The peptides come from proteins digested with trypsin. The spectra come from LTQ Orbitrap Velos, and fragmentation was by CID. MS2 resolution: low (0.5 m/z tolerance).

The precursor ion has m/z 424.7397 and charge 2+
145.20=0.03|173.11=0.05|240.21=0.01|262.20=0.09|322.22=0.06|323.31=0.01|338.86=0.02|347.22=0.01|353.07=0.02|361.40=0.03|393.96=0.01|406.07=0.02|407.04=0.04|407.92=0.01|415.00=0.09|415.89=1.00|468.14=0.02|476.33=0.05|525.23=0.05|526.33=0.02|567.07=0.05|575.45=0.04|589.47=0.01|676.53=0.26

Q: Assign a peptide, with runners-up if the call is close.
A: TATVELSK, probability 0.99

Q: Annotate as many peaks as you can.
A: a2 145.20, b2 173.11, precursor-H2O²⁺ 415.89, y4 476.33, y5 575.45, y6 676.53

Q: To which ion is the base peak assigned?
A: The identity of the m/z 415.89 peak is precursor-H2O²⁺: the whole peptide after loss of water.

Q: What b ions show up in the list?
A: b2.